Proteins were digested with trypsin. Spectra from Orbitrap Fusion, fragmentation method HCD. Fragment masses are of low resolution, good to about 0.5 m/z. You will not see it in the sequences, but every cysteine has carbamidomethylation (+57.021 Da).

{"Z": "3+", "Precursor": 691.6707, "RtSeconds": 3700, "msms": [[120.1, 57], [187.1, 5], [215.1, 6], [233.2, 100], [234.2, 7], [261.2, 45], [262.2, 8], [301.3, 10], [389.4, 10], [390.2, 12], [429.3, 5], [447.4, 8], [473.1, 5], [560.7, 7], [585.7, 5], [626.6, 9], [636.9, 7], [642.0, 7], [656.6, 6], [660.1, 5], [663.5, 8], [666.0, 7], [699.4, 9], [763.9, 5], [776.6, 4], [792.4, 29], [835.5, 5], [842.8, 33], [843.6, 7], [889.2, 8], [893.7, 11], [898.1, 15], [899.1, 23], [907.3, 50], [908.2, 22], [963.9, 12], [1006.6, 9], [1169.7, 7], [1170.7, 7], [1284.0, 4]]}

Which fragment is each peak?
y5 at 663.5; y7++ at 447.4; y8 at 1006.6; y9 at 1169.7; y9++ at 585.7; y10++ at 642.0; y13++ at 792.4; y14++ at 842.8; y15++ at 907.3; y16++ at 963.9; b2 at 261.2; y15-H2O++ at 898.1; a2 at 233.2; b15++ or y7 at 893.7; immonium F at 120.1

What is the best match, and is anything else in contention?
FLETGENLYIDDKSCLR
Assignment confidence: near certain

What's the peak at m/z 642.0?
The ion y10++ gives the peak at m/z 642.0; it corresponds to the last 10 residues (LYIDDKSCLR), charge 2+.

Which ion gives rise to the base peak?
m/z: 233.2 | Ion: a2 | Description: the first 2 residues (FL), charge 1+, minus CO

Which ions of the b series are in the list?
b2.

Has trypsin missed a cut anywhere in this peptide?
The chain stayed uncut after K13, which makes 1.